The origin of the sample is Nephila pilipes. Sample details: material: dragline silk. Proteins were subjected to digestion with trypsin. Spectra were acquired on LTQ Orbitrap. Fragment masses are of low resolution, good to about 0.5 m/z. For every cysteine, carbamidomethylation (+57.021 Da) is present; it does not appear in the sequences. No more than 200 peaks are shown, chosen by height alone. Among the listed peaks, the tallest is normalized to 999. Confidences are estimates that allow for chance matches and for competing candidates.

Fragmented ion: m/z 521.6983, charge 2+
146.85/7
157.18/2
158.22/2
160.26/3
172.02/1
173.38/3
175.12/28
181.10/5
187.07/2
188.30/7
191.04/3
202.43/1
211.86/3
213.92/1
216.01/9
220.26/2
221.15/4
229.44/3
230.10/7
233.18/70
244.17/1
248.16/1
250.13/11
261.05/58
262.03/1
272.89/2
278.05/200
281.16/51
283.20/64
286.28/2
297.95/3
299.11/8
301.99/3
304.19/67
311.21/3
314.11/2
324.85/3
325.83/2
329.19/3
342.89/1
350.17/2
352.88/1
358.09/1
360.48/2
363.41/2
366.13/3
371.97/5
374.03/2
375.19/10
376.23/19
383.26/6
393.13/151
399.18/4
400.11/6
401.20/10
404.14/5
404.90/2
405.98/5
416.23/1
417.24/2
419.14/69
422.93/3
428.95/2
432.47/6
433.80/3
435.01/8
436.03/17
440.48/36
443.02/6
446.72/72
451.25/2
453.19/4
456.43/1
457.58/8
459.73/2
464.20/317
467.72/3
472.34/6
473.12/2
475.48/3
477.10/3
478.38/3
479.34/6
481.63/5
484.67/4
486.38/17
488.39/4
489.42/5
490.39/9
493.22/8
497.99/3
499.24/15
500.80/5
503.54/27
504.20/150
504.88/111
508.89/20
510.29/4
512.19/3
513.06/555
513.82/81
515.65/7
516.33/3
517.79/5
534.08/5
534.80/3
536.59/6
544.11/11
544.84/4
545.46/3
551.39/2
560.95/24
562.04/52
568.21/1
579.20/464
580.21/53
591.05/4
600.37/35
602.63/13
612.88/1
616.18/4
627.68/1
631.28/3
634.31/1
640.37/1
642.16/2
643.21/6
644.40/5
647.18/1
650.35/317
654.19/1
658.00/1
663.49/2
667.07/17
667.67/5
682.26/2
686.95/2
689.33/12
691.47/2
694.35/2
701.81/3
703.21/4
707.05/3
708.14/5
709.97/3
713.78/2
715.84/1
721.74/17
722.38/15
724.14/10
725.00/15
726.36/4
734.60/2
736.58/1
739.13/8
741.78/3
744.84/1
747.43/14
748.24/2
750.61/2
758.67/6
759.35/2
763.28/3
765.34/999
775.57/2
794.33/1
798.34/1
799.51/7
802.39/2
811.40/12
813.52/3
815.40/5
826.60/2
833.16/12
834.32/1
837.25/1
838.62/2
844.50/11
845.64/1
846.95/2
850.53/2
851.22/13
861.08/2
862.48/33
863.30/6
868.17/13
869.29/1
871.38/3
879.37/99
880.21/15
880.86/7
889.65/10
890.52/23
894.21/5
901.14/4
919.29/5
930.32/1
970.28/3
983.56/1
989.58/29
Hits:
#1 YNDADCER [firm]
PTMs: only the fixed ones
Monoisotopic mass: 1041.3822 Da
Mass error: -0.1 ppm
Bond coverage: 6 of 7
Protein: Single domain-containing protein (NPIL_338801, A0A8X6MU17)
Location: 48-55
Organism: Nephila pilipes
Measured neutral mass: 1041.382 Da
Matched peaks:
ion	m/z
y1	175.12
b2-NH3	261.05
b2	278.05
y4-H2O++	281.16
y2	304.19
b3	393.13
y3 or b4	464.20
p-H2O++	513.06
y4	579.20
y4 isotope	580.21
y5	650.35
y6	765.34
y7	879.37
y7 isotope	880.21